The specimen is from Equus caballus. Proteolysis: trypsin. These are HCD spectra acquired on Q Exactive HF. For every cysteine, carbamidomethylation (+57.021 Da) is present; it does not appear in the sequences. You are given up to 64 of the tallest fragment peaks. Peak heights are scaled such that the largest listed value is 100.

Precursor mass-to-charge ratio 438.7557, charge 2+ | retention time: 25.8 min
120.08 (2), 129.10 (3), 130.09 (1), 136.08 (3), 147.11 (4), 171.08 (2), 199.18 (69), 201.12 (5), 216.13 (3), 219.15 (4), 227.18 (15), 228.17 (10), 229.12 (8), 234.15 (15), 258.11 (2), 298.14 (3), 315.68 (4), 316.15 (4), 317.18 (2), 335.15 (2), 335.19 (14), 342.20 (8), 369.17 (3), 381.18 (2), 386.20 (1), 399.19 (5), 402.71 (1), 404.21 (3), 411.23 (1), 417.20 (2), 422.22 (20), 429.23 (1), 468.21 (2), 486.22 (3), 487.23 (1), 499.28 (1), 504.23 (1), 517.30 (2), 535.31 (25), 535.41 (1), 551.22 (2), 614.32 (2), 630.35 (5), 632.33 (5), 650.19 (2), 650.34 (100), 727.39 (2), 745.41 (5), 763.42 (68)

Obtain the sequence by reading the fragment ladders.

The precursor is at m/z 438.7557, its charge is 2+, and its neutral mass is 875.497 Da.

Starting from water plus a proton (19.018), the y series reads from the C-terminus:
y1 147.11: +128.09 = K
y2 234.15: +87.04 = S
y3 335.19: +101.04 = T
y4 422.22: +87.03 = S
y5 535.31: +113.09 = L/I
y6 650.34: +115.03 = D
y7 763.42: +113.08 = L/I
Subtract the last y ion from the whole peptide (MH+): 113.08 = L/I

Beginning at a proton (1.007), read the b ions from the N-terminus:
b2 227.18: +226.17 = tentatively L/I + L/I
b3 342.20: +115.02 = D

The peptide in the match is ILDLSTSK, at 875.496 Da by calculation. The ladders do not distinguish L from I.

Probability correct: 0.99
Matched peaks: y6+ (650.34), a2+ (199.18), y7+ (763.42), y5+ (535.31), y4+ (422.22), b2+ (227.18), y2+ (234.15), y3+ (335.19), LD internal (229.12), b3+ (342.20), y6-H2O+ (632.33), LS internal (201.12), y7-H2O+ (745.41), DLS internal (316.15), y1+ (147.11), y1-H2O+ (129.10), y4-H2O+ (404.21), DLS-H2O internal (298.14), y2-H2O+ (216.13), y5-H2O+ (517.30), DLST internal (417.20), y3-H2O+ (317.18), LDLS internal (429.23), y1-NH3+ (130.09)